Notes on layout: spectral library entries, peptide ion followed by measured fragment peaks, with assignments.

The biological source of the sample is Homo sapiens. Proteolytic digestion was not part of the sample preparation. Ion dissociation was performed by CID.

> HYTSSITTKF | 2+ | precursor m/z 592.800
178.244 <94>
228.113 <65>
230.150 <143> = int(TK)
273.135 <188> = a2
294.181 <98> = y2
295.177 <50>
301.129 <668> = b2
340.140 <103>
352.063 <90>
355.070 <919>
371.101 <66>
389.217 <72>
390.221 <172>
395.228 <81> = y3
409.293 <51>
437.209 <99> = b8-H2O 2+
469.143 <181>
483.248 <54>
492.251 <316>
496.276 <95> = y4
510.263 <159> = b9 2+
519.268 <118>
533.728 <222>
537.805 <95>
538.058 <52>
541.812 <211>
542.062 <266>
549.215 <48>
551.078 <48>
560.306 <230>
570.267 <50>
571.205 <73>
574.790 <208>
602.308 <150>
622.328 <89>
653.307 <60>
671.306 <164>
671.688 <52>
672.022 <51>
672.319 <67>
689.326 <223> = b6
713.718 <122>
714.051 <265>
714.386 <194>
715.393 <386>
741.033 <81>
751.748 <67>
752.081 <58>
754.350 <68>
772.362 <271> = b7-H2O
783.423 <145> = y7
784.418 <154>
790.374 <306> = b7
815.940 <67>
855.402 <214>
866.460 <139> = y8-H2O
873.410 <515> = b8-H2O
884.473 <1000> = y8
891.420 <529> = b8
899.447 <57>
932.991 <60>
1019.519 <101> = b9
1029.525 <62> = y9-H2O
1047.536 <364> = y9
Estimated probability: 99%

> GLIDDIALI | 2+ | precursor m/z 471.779
133.085 <59>
151.134 <135>
177.112 <128>
178.241 <59>
178.251 <57>
185.127 <55>
195.122 <64>
199.125 <61>
221.138 <92>
239.149 <97>
245.185 <106> = y2
283.175 <153>
284.500 <108>
299.175 <150>
313.850 <117>
316.222 <177> = y3
326.170 <96>
327.201 <150>
328.525 <83>
343.201 <109>
357.876 <118>
371.228 <161>
372.552 <94>
397.143 <74>
398.138 <63>
401.901 <62>
404.231 <59>
406.229 <103>
415.253 <149>
426.245 <58>
431.253 <112>
437.256 <323>
437.311 <46>
439.545 <46>
439.879 <49>
446.325 <83>
448.259 <81>
451.932 <290>
453.170 <64>
453.340 <90>
454.270 <55>
454.299 <66>
455.284 <135>
455.320 <1000>
489.805 <75>
492.284 <58>
498.205 <92>
503.305 <66>
514.250 <64> = b5
514.296 <49>
536.311 <68>
547.331 <55>
567.329 <226>
589.342 <418>
597.857 <62>
611.356 <465>
619.869 <95>
627.334 <381> = b6
633.370 <380>
641.885 <78>
698.371 <214> = b7
712.411 <47>
772.443 <53> = y7
811.456 <898> = b8
Estimated probability: 85%
Alternatives: PMWVLALI - 5%

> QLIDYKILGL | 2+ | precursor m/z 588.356
178.242 <26>
188.071 <37>
189.123 <46> = y2
196.145 <40>
205.097 <42>
224.139 <47> = b2-H2O
242.150 <37> = b2
263.139 <430>
302.207 <50> = y3
318.181 <41>
337.224 <26> = b3-H2O
338.207 <32> = b3-NH3
355.234 <40> = b3
419.744 <30>
422.269 <66>
447.237 <72>
452.250 <165> = b4-H2O
453.231 <81> = b4-NH3
467.784 <42> = y8 2+
471.295 <82>
475.256 <27>
481.244 <41>
485.293 <32> = b8-H2O 2+
485.792 <33> = b8-H2O 2+ isotope
489.199 <67>
499.806 <27>
506.700 <44>
515.705 <105>
515.749 <39>
523.741 <79>
529.772 <46>
531.256 <36>
543.386 <199> = y5
552.233 <29>
556.766 <34>
566.751 <30>
570.243 <94>
570.844 <39>
571.278 <52>
571.330 <76>
615.314 <43> = b5-H2O
616.297 <91> = b5-NH3
706.451 <222> = y6
743.406 <32> = b6-H2O
800.419 <26>
821.478 <212> = y7
828.400 <110>
838.483 <81>
846.444 <58>
857.476 <91> = b7-NH3
859.444 <74>
912.500 <270>
913.502 <1000>
924.413 <25>
930.445 <115>
931.477 <60>
932.508 <48>
934.561 <199> = y8
959.446 <70>
970.563 <173> = b8-NH3
972.531 <222>
987.589 <55> = b8
1027.590 <36> = b9-NH3
1046.481 <26>
Estimated probability: 99%

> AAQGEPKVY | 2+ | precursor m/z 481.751
151.134 <156>
165.055 <99>
178.242 <87>
182.081 <292> = y1
223.108 <99>
271.140 <123> = b3
272.172 <266>
281.150 <89> = y2
377.904 <172>
378.239 <282>
378.572 <173>
389.648 <108>
390.229 <89>
399.714 <124>
401.708 <606> = y7-H2O 2+
410.714 <833> = y7 2+
414.246 <113>
422.691 <127>
431.695 <239>
432.720 <165>
438.204 <238>
438.536 <121>
448.626 <111>
448.827 <229>
449.028 <203>
449.267 <198>
452.229 <263>
452.430 <609>
452.630 <473>
453.034 <84>
455.309 <104>
457.204 <462> = b5
461.249 <97>
461.583 <103>
464.629 <130>
464.831 <91>
468.259 <222>
506.298 <926> = y4
509.263 <103>
518.520 <102>
530.771 <249>
531.021 <531>
531.272 <360>
533.508 <181>
533.758 <134>
544.308 <120>
544.560 <96>
548.563 <124>
551.538 <146>
551.738 <91>
565.285 <141>
583.692 <482>
584.026 <586>
584.359 <493>
603.374 <88>
613.343 <205>
617.302 <104>
622.342 <160>
635.339 <123> = y5
682.353 <155> = b7
692.362 <1000> = y6
741.402 <264>
781.421 <894> = b8
798.420 <118>
Estimated probability: 99%